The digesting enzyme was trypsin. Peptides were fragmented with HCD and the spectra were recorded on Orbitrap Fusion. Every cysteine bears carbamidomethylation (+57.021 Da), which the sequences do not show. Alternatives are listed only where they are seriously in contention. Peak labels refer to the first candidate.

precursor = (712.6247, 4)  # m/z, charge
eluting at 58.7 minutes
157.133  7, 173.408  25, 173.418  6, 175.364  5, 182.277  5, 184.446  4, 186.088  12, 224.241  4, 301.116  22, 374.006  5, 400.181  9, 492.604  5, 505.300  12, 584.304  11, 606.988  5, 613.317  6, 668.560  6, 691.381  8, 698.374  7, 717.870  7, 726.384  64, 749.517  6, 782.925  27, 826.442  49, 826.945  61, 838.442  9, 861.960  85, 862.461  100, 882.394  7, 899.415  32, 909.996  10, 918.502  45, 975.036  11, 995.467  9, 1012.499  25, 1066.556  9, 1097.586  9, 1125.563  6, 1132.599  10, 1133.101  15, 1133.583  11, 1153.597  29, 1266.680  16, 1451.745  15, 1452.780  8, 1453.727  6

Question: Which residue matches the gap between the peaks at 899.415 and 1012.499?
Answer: With a residue mass of 113.084, leucine or isoleucine (L/I) matches the gap of 113.084.

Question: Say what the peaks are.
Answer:
ion	m/z
y4	505.30
y5	691.38
y6	838.44
y8	1066.56
y9	1153.60
y10	1266.68
y12^2	726.38
y13^2	782.93
y14^2	826.44
y15^2	861.96
y16^2	918.50
y17^2	975.04
y20^2	1132.60
b2	186.09
b3	301.12
b4	400.18
b6	584.30
b9	899.42
b10	1012.50
y12-NH3^2	717.87
y16-NH3^2	910.00
b9-NH3	882.39
b10-NH3	995.47
y14^2 isotope	826.95
y15^2 isotope	862.46
y20^2 isotope	1133.10

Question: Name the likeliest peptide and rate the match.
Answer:
#1 ANDVAIADQ[Deamidated]LLASIGQISDIFWETKK, 90%

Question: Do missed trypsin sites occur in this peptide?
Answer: 1 skipped, after K25.

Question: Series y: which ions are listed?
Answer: y4, y5, y6, y8, y9, y10, y12, y13, y14, y15, y16, y17 and y20.

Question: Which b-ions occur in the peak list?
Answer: b2, b3, b4, b6, b9 and b10.

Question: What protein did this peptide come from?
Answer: Superoxide dismutase [Ni] (sodN, A0A0D8FWJ3), residues 178 to 203.